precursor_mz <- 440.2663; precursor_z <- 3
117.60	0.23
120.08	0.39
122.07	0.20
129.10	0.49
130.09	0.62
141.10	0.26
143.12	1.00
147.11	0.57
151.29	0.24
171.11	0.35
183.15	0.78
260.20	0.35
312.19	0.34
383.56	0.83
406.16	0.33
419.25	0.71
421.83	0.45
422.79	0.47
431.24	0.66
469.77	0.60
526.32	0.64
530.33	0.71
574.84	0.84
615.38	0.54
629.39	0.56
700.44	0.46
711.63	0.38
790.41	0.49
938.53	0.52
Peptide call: VAPLTHAVGNVLK, 0.99
Mods: none
Elemental formula: C60H103N17O16
Error: +0.2 ppm
Cleavages seen: 9 of 12
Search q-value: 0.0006
Observed mass: 1317.777 Da
Fragment annotation:
129.10 y1-H2O
130.09 y1-NH3
143.12 a2
147.11 y1
171.11 b2
260.20 y2
312.19 int PLT
383.56 y11^3
419.25 y8^2
469.77 y9^2
526.32 y10^2
530.33 y5
574.84 y11^2
629.39 y6
700.44 y7
938.53 y9

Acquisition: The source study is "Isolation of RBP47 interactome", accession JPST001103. Sample: Arabidopsis thaliana. Recorded for this sample: material: leaf; extract: anti-GFP immunoprecipitate, on-bead tryptic digest. Protease for the digest: trypsin. Instrument | LTQ Orbitrap.